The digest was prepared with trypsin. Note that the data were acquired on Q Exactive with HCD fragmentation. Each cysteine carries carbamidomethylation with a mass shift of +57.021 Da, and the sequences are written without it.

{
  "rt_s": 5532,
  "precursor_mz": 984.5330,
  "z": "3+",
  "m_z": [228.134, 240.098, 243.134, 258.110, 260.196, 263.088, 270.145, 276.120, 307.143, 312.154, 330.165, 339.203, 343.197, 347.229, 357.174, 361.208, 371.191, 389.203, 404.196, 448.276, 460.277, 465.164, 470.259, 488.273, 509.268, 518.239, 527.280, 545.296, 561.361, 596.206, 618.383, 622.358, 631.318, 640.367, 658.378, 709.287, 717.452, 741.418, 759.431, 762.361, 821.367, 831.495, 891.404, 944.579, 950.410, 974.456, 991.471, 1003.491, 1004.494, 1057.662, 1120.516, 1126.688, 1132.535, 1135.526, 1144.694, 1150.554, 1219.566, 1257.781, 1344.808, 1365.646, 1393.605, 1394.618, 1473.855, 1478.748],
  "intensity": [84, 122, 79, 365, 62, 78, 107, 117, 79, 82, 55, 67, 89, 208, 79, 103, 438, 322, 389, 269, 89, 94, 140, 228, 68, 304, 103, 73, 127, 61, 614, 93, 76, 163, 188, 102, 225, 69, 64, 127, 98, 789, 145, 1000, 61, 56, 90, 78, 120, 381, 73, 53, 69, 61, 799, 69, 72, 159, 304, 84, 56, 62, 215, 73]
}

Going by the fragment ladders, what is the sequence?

The precursor at m/z 984.5330 with charge 3+ has a neutral mass of 2950.577 Da.

y ions: C-terminus first, starting mass water plus a proton (19.018):
y2 260.196: +241.178 = tentatively K + L/I, order unknown
y3 347.229: +87.033 = S
y4 448.276: +101.047 = T
y5 561.361: +113.085 = L/I
y6 618.383: +57.022 = G
y7 717.452: +99.069 = V
y8 831.495: +114.043 = N
y9 944.579: +113.084 = L/I
y10 1057.662: +113.083 = L/I
y11 1144.694: +87.032 = S
y12 1257.781: +113.087 = L/I
y13 1344.808: +87.027 = S
y14 1473.855: +129.047 = E
What is left from the last y ion to MH+: 1477.73 = an unresolved gap

With a proton (1.007) as the starting point, the b ladder from the N-terminus reads:
b(n) 276.120: +275.113 = tentatively F + Q, or K + M(+15.99), or M(+15.99) + Q, order unknown
b(n) 389.203: +113.083 = L/I
b(n) 488.273: +99.070 = V
b(n) 545.296: +57.023 = G
b(n) 658.378: +113.082 = L/I
b(n) 759.431: +101.053 = T
b(n) 1003.491: +244.060 = tentatively D + E, order unknown
b(n) 1150.554: +147.063 = F
b(n) 1365.646: +215.092 = tentatively N + T, or Q + S, order unknown
b(n) 1478.748: +113.102 = L/I

From these steps alone: <gap 275.113>LVGLT<gap 244.060>F<gap 215.092>LESLSLLNVGLTS<gap 241.178>. L = Leu or Ile.

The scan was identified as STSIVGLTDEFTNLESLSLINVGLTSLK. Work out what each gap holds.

275.113 = STS (calculated 275.112)
244.060 = DE (calculated 244.070)
215.092 = TN (calculated 215.091)
241.178 = LK (calculated 241.179)
Its calculated mass is 2950.575 Da, and the precursor gives 2950.577.

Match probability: 99%
Explained peaks:
y2	260.196
y3	347.229
y4	448.276
y5	561.361
y6	618.383
y7	717.452
y8	831.495
y9	944.579
y10	1057.662
y11	1144.694
y12	1257.781
y13	1344.808
y14	1473.855
b3	276.120
b4	389.203
b5	488.273
b6	545.296
b7	658.378
b8	759.431
b10	1003.491
b11	1150.554
b13	1365.646
b14	1478.748
y11-H2O	1126.688
b3-H2O	258.110
b4-H2O	371.191
b5-H2O	470.259
b6-H2O	527.280
b7-H2O	640.367
b8-H2O	741.418
a4	361.208
a5	460.277
internal NL	228.134
internal LE	243.134
internal LTD-H2O	312.154
internal LTD	330.165
internal NLE	357.174